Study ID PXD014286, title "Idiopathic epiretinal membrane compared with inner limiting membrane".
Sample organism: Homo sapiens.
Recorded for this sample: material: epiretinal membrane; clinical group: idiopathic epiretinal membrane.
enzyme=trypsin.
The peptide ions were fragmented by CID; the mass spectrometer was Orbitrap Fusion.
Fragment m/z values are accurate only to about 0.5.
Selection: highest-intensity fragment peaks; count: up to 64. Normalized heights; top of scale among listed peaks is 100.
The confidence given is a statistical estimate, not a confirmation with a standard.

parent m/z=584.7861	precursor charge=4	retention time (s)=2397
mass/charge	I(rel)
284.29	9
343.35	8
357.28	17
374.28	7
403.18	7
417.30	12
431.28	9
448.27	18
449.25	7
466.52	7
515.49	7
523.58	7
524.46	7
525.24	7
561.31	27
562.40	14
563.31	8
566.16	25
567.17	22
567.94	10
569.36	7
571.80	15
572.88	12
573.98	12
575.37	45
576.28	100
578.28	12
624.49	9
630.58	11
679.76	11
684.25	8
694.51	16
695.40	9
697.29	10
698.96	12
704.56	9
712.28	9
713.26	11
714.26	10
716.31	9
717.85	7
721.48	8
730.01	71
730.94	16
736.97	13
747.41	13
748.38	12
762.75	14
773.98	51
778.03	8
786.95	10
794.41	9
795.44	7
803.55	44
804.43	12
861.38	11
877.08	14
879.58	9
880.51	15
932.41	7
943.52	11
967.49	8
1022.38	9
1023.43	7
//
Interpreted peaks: {"374.28": "y6++", "448.27": "y4+", "449.25": "y4+ isotope", "523.58": "b9-H2O++", "561.31": "y5+", "566.16": "b5-H2O+", "684.25": "y16+++", "694.51": "y11++", "717.85": "y17+++", "730.01": "y12++", "747.41": "y6+", "803.55": "y13++", "861.38": "b7-NH3+", "877.08": "y14++", "932.41": "b8-NH3+"}
Rank 1: QGTC(cam)HFFAN(deam)KYSFWLTTVK - 95%
Mods: carbamidomethylation on C4 and deamidation on N9
Chemical formula: C110H154N26O29S
Calculated monoisotopic mass: 2335.1096 Da
Cleavages seen: 9 of 18
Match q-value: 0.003
Protein: Collagen alpha-4(IV) chain (COL4A4, P53420)
Protein positions: 1638-1656
Organism: Homo sapiens
Order taken from the database: Q1-G2, C4-H5, N9-F13, T16-K19